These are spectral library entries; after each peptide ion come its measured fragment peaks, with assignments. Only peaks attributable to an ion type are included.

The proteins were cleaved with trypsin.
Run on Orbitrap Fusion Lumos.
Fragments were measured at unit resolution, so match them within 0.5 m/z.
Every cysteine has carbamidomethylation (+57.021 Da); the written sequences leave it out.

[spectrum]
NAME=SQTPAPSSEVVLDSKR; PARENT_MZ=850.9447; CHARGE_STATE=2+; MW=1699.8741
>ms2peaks
* 216.11  100% (b2)
* 608.77  68% (y11²⁺)
* 618.33  35% (y5)
* 390.23  34% (y3)
* 317.14  34% (b3)
* 505.35  33% (y4)
* 743.37  31% (y14²⁺)
* 199.08  27% (b2-NH3)
* 717.44  26% (y6)
* 644.44  24% (y12²⁺)
* 467.34  20% (b5-H2O)
* 816.41  19% (y7)
* 175.14  18% (y1)
* 300.07  16% (b3-NH3)
* 1384.75  14% (y13)
* 692.89  8% (y13²⁺)
* 488.33  6% (y4-NH3)
* 945.47  3% (y8)
* 157.10  2% (y1-H2O)
Confidence: 99%